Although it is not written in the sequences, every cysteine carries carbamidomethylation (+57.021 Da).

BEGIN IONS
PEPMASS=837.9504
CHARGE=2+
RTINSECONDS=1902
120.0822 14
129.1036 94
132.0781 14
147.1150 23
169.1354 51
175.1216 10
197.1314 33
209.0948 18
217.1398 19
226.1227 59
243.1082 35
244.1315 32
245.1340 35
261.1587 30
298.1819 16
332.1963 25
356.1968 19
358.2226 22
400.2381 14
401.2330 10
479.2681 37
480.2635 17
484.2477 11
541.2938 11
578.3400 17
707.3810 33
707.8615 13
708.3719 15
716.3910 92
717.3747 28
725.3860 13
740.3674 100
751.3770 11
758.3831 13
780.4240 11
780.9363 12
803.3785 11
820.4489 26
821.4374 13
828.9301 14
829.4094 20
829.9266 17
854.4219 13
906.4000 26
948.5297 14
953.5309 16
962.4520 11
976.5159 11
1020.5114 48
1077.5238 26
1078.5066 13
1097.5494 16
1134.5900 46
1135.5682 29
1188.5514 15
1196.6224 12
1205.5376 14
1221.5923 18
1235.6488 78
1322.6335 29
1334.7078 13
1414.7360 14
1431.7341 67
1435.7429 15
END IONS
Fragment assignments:
ion	m/z
y1 +K	147.1150
y2 +N	261.1587
y3 +A	332.1963
y4 +F	479.2681
y5 +V	578.3400
y6 +E	707.3810
y7 +I	820.4489
y8 +Q	948.5297
y10 +GE	1134.5900
y11 +T	1235.6488
y12 +V	1334.7078
y13 +P	1431.7341
y13++	716.3910
y14++ +K	780.4240
b2 +DK	244.1315
b5 +PVT	541.2938
b10	1097.5494
b11 +V	1196.6224
b13 +FA	1414.7360
b13++	707.8615
y1-H2O	129.1036
b2-H2O	226.1227
precursor-H2O++	828.9301
precursor-NH3++	829.4094
int. PV-CO	169.1354
int. PV	197.1314
int. PVTGE	484.2477
immonium F	120.0822
Putative peptide: DKPVTGEQIEVFANK, probability 99%
Modified residues: none
Formula: C74H119N19O25
Theoretical neutral mass: 1673.8625 Da
Share of listed intensity explained: 55%
Bond coverage: 13 of 14
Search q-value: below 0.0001
Protein match: THO complex subunit 1 (THOC1, Q96FV9)
Residues: 566-580
Order not fixed by the main ion series: G6-E7

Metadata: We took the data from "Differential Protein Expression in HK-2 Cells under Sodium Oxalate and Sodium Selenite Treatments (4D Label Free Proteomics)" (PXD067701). The analysed material came from Homo sapiens. Experimental condition: strain: HK-2; material: cells. Protease: trypsin. Which instrument and fragmentation? Q Exactive and HCD.